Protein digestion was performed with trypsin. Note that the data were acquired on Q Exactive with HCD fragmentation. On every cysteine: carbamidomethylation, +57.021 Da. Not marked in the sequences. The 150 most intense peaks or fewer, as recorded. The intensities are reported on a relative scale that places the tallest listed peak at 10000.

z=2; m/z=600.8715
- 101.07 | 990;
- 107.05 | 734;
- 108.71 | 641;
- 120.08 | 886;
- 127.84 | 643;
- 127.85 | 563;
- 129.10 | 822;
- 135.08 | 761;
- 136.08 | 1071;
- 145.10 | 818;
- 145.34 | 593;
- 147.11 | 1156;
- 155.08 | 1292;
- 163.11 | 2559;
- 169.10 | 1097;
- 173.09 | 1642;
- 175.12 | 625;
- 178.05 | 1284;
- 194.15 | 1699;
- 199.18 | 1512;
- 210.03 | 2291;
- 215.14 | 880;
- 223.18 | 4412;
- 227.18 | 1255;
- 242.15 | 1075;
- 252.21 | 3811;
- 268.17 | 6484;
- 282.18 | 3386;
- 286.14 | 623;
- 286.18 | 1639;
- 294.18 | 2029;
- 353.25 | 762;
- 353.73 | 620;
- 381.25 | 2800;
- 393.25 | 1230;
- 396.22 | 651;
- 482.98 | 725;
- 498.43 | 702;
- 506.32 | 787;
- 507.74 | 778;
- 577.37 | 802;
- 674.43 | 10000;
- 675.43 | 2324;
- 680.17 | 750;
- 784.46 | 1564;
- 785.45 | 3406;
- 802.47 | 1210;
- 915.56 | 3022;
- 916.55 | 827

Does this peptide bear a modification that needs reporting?
None to report.

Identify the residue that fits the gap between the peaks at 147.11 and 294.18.
Subtraction gives 147.07, which matches the residue mass of phenylalanine (F) (147.07).

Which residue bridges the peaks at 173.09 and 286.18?
Gap 113.09: leucine or isoleucine (L/I), residue mass 113.08.

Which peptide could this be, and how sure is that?
  ATILQPALVFK	0.99

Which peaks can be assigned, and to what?
674.43,y6
268.17,b3-H2O
785.45,y7-NH3
282.18,internal PAL
915.56,y8
381.25,b4-H2O
675.43,y6 isotope
294.18,y2
173.09,b2
286.18,b3
199.18,internal IL-CO
155.08,b2-H2O
227.18,internal IL
393.25,y3
802.47,y7
147.11,y1
169.10,internal PA
242.15,internal LQ
101.07,immonium Q
120.08,immonium F
215.14,internal TI
129.10,y1-H2O
145.10,a2
577.37,y5
506.32,y4